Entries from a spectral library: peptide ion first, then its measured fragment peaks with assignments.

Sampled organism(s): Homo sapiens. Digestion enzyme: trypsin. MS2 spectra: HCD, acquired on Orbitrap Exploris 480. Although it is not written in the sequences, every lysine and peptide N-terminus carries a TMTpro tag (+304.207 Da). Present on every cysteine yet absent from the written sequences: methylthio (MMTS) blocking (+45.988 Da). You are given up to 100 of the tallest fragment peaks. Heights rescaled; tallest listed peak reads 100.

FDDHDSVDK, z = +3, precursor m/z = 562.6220
110.071 100 imm. H
112.087 2
120.081 14 imm. F
124.076 8
136.076 7
141.102 15
142.087 4
147.077 2
159.113 5
169.134 2
173.150 2
175.119 7
178.166 2
179.170 2
180.632 3
181.109 2
186.088 2
194.648 2
197.129 2
199.072 2
213.087 2
222.157 3
225.098 3 internal DH-CO
226.667 2
230.078 3
230.170 18
232.177 5
233.181 8
236.067 2
246.156 3
248.194 2
253.094 10 internal DH
254.164 3
304.212 3
304.231 2
305.215 35 whole tag
305.229 2
322.115 2 internal HDS-H2O
322.242 2
323.225 10
327.165 2
340.126 2 internal HDS
362.236 2
368.120 5 internal DDH
376.251 2
387.199 3
387.901 2
388.254 2
388.288 7
392.248 2
396.205 9
401.197 2 b4-H2O 2+
405.279 3
406.262 4
410.202 9 b4 2+
418.299 2
424.288 2 a1
429.156 4
431.163 3
431.723 3
433.273 18
434.256 9
442.274 4
451.282 2
451.320 38 y1
452.251 3
452.282 2 b1
467.715 17 b5 2+
473.269 2
480.757 2
490.295 7
502.225 7 b6-H2O 2+
507.321 3
511.231 4 b6 2+
512.819 4
513.320 7
533.325 2
534.322 2
550.389 7
554.220 2
566.347 16 y2
567.311 12 b2
595.374 2
605.397 2
614.382 2
618.353 8
637.421 9
665.416 4 y3
681.337 2
682.337 52 b3
697.351 2
724.453 6
733.378 10
752.447 6 y4
819.432 2
847.423 10
867.474 4 y5
934.422 2 b5
965.609 2
969.624 2
Probability correct: 99%

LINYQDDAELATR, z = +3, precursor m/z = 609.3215
110.071 6
112.087 2 imm. R-NH3
115.087 1
116.071 2
119.049 6
120.081 8
136.076 100 imm. Y
147.044 2
147.077 2
155.082 1 internal AT-H2O
158.093 4 y1-NH3
159.077 3 internal DA-CO
172.072 1
173.092 3 internal AT
175.119 17 y1
181.097 5
185.056 1
187.072 1 internal DA
187.145 4
197.129 1
201.087 3 internal AE
201.123 2
215.140 3 internal EL-CO
216.134 2
219.134 2
226.083 2
226.663 2
226.671 1
227.067 2
228.135 3 internal IN
230.171 9
231.062 3 internal DD
232.177 2
243.134 2 internal EL
244.093 1 internal QD
250.119 3 internal NY-CO
256.093 1
259.140 5 y2-NH3
261.087 1
263.103 1
276.167 4 y2
278.114 2 internal NY
292.130 1 internal YQ
302.099 3 internal DDA
304.231 2
305.215 17 whole tag
314.171 2 internal AEL
316.115 3 internal DAE
323.225 3
330.177 3 y3-NH3
342.093 2
347.204 6 y3
359.121 2 internal QDD
376.289 2
388.288 4
390.304 15 a1
404.283 8
404.748 1
412.148 1
417.295 1
418.299 56 b1
431.140 2 internal DDAE
442.274 3 y4-H2O
451.320 5
452.283 3
460.288 14 y4
500.356 1
503.389 3 a2
531.383 25 b2
550.345 2
565.366 2
571.320 2 y5-H2O
589.331 8 y5
590.343 3
600.405 1
617.431 3 a3
636.372 2
644.429 1
645.426 35 b3
660.368 18 y6
666.379 2
692.892 1
693.392 2
710.368 1
719.393 1
721.406 1
721.903 2
775.394 11 y7
780.493 2 a4
808.490 3 b4
836.434 3
890.422 19 y8
1000.474 1 y9-H2O
1001.454 5 y9-NH3
1006.536 1
1018.479 4 y9
1060.571 1
1060.677 1
1062.570 2
1229.663 1
Probability correct: 99%